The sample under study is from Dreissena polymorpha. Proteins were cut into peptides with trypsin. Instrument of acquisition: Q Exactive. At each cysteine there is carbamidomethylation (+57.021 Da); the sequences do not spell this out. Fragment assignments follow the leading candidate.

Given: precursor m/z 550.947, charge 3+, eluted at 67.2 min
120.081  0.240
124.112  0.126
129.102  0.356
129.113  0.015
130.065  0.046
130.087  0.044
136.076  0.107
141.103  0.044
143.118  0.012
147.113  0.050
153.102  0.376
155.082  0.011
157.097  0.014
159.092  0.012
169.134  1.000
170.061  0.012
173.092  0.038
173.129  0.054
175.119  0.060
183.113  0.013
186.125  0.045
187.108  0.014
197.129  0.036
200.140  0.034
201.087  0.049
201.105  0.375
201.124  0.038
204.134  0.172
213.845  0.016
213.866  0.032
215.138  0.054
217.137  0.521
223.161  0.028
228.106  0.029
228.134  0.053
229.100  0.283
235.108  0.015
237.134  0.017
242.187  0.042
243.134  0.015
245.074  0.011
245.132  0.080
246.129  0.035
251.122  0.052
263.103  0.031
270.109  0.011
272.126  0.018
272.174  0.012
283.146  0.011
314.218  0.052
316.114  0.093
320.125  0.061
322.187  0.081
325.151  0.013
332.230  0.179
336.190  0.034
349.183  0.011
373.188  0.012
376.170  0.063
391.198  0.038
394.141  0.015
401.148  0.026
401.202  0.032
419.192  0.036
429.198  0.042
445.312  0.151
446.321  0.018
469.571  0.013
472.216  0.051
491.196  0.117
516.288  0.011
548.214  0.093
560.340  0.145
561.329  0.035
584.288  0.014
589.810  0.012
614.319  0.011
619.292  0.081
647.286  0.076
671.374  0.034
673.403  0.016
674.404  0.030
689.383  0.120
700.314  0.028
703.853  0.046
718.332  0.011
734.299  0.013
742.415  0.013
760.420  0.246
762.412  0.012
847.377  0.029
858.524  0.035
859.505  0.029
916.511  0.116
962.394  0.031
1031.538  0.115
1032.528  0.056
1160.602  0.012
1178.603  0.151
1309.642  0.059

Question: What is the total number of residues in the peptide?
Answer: 15 residues.

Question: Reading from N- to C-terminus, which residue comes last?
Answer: The residue is lysine (K).

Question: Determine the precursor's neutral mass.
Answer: With 1.00728 as the proton mass, (m/z − 1.00728) × 3 = 1649.819 Da.

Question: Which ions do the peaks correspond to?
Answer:
* 217.137 = a(2)+
* 129.102 = y(1)-H2O+
* 760.420 = y(7)+
* 120.081 = immonium F
* 332.230 = y(3)+
* 204.134 = y(2)+
* 445.312 = y(4)+
* 1178.603 = y(11)+
* 560.340 = y(5)+
* 689.383 = y(6)+
* 491.196 = internal PMFD
* 916.511 = y(9)+
* 1031.538 = y(10)+
* 316.114 = internal AED
* 548.214 = internal PMFDG
* 245.132 = b(2)+
* 647.286 = internal PMFDGV
* 376.170 = internal PMF
* 320.125 = internal FDG
* 1309.642 = y(12)+
* 228.134 = internal GVA
* 314.218 = y(3)-H2O+
* 147.113 = y(1)+
* 703.853 = y(13)++
* 186.125 = y(2)-H2O+
* 130.087 = y(1)-NH3+
* 429.198 = internal AEDI
* 419.192 = internal FDGV
* 336.190 = y(6)-H2O++
* 671.374 = y(6)-H2O+
* 223.161 = y(4)++
* 272.126 = internal DGV
* 394.141 = internal MFD
* 187.108 = y(2)-NH3+
* 742.415 = y(7)-H2O+
* 469.571 = y(13)+++
* 1160.602 = y(11)-H2O+
* 589.810 = y(11)++

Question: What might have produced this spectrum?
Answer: LMPMFDGVAEDIKGK (confident)